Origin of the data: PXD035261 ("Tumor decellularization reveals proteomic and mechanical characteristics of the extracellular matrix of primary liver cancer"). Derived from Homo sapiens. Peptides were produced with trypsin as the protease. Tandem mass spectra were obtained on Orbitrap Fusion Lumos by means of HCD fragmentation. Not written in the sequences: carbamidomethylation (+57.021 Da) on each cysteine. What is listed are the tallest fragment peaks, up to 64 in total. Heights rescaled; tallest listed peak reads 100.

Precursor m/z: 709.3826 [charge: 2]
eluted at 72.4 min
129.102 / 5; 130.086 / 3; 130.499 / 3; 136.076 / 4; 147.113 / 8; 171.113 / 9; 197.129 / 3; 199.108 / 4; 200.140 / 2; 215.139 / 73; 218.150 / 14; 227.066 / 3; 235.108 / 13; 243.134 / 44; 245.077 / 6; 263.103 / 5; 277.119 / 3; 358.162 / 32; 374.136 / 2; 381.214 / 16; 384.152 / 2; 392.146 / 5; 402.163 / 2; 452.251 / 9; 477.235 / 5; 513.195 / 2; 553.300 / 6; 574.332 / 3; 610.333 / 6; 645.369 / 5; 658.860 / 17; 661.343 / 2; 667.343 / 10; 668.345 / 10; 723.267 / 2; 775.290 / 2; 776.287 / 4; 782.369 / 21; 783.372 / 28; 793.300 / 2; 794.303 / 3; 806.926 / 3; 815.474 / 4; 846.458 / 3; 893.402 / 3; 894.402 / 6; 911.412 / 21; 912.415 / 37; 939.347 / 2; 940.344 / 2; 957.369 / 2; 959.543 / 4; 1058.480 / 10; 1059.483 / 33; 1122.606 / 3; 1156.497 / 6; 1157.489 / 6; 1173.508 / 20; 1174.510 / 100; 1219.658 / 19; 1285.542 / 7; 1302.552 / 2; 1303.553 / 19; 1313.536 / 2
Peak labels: y1 +K = 147.113, y7 = 846.458, y8 +L = 959.543, y9 +Y = 1122.606, y10 +P = 1219.658, y10^2+ = 610.333, y11^2+ +P = 658.860, b2 +TP = 199.108, y1-H2O = 129.102, y1-NH3 = 130.086, a2 = 171.113, Y immonium = 136.076
Sequences that fit:
1) TPPYLQ(deam)LQVTEK (toss-up, 55%)
2) TPPYLQLQ(deam)VTEK (long shot, 30%)